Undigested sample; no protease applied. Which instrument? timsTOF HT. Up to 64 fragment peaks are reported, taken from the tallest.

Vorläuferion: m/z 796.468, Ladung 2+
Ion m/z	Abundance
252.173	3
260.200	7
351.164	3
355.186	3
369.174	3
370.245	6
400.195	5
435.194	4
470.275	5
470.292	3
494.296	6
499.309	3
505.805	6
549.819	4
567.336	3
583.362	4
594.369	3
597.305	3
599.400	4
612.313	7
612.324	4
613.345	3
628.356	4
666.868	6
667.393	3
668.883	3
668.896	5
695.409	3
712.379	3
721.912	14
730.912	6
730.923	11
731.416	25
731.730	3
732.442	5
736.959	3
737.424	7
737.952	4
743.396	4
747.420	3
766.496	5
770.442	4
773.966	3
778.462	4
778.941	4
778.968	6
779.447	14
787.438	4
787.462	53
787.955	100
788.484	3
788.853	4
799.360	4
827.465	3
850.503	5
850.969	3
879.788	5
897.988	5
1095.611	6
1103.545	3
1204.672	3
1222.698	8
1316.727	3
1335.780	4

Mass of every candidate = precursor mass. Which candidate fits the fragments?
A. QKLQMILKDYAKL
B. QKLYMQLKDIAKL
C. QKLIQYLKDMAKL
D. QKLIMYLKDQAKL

QKLQMILKDYAKL, option A. b and y ions that find a matching peak: 11 for A, 7 for B, 7 for C and 7 for D.

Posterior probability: 99%
Matched peaks: y2+ +KL (260.200), y4+ +YA (494.296), y6+ +KD (737.424), y7+ +L (850.503), y10+ +QMI (1222.698), y11+ +L (1335.780), y12++ +K (732.442), b3+ +QKL (370.245), b9++ (549.819), b11++ +YA (666.868), b12++ +K (730.923), y10-H2O+ (1204.672), b5-NH3+ (612.313), b12-H2O++ (721.912), parent-H2O++ (787.462), parent-NH3++ (787.955)